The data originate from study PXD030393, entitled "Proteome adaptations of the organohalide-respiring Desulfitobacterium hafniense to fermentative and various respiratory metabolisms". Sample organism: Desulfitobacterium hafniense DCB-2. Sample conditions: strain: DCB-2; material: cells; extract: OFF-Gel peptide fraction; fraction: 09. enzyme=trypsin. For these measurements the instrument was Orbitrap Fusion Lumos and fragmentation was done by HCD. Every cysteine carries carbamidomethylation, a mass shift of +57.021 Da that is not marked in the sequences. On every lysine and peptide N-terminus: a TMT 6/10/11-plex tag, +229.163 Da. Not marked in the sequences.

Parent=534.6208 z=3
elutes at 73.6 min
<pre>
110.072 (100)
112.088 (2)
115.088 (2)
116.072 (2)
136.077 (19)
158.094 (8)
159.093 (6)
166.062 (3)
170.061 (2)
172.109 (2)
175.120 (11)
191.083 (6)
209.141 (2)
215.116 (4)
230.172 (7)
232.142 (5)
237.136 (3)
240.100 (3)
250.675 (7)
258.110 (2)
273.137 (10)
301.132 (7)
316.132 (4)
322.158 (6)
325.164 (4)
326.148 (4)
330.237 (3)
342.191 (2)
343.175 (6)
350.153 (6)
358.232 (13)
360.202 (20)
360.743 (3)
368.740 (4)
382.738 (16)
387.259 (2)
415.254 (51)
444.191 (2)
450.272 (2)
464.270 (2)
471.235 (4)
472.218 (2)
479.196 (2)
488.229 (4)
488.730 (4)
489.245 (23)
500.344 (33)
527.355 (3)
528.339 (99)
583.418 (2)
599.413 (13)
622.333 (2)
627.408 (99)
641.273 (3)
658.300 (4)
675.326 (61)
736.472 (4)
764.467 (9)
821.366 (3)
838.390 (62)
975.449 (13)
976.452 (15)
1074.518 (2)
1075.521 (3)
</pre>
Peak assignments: y1 +R 175.120, y2 +G 232.142, y3 +Q 360.202, y4 +E 489.245, y5 +W 675.326, y6 +Y 838.390, y7 +H 975.449, y7^2 488.229, y8 +V 1074.518, b1 +Q 358.232, b2 +G 415.254, b3 +I 528.339, b4 +V 627.408, b5 +H 764.467, b5^2 382.738, b6^2 +Y 464.270, y1-NH3 158.094, y2-NH3 215.116, y3-H2O 342.191, y3-NH3 343.175, y4-H2O 471.235, y4-NH3 472.218, y5-NH3 658.300, y6-NH3 821.366, a1 330.237, a2 387.259, a3 500.344, a4 599.413, a5 736.472, int VH-CO 209.141, int VH 237.136, int EQ-H2O 240.100, int EQ 258.110, int HY-CO 273.137, int HY 301.132, int WE 316.132, int YW-CO 322.158, int YW 350.153, int WEQ 444.191, int YWE 479.196, H immonium 110.072, R-NH3 immonium 112.088, Y immonium 136.077, W immonium 159.093, tag ion 230.172, y7^2 13C 488.730, y7 13C 976.452
Peptide candidates:
1. QGIVHYWEQGR	almost certain
PTMs: only the fixed ones | Mass error: +5.8 ppm | Bonds covered: 10 of 10 | Taxon: Desulfitobacterium hafniense